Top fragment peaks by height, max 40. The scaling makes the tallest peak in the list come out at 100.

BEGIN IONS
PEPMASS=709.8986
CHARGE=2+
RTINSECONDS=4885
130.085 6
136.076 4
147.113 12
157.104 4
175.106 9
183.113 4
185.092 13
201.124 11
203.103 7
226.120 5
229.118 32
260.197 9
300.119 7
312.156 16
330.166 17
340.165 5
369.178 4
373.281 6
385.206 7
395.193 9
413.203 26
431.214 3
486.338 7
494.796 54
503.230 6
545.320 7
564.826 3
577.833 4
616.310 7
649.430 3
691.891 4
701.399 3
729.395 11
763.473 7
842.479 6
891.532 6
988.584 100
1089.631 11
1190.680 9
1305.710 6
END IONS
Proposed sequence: LDTTPQNYLLIK, 50%; LDTTPQNYILIK, 50%
Mass alone cannot separate the I and L versions.
Neutral mass: 1417.783 Da
Ions assigned under the best match: 147.11 -> y1, 260.20 -> y2, 373.28 -> y3, 649.43 -> y5, 763.47 -> y6, 891.53 -> y7, 988.58 -> y8, 494.80 -> y8++, 1089.63 -> y9, 545.32 -> y9++, 1190.68 -> y10, 1305.71 -> y11, 229.12 -> b2, 330.17 -> b3, 431.21 -> b4, 130.09 -> y1-NH3, 312.16 -> b3-H2O, 413.20 -> b4-H2O, 201.12 -> a2, 175.11 -> int TT-CO, 185.09 -> int TT-H2O, 203.10 -> int TT, 226.12 -> int PQ, 340.17 -> int PQN, 616.31 -> int PQNYL, 729.40 -> int PQNYLL, 136.08 -> imm Y

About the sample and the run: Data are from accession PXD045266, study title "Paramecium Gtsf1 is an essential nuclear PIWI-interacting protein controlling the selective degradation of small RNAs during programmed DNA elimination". Sample: Paramecium triaurelia. The sample: strain: 51; material: whole cells; time: about 1.5 h before onset of autogamy; extract: anti-FLAG immunoprecipitation. Proteins were subjected to digestion with trypsin. Note that the instrument was LTQ Orbitrap Elite.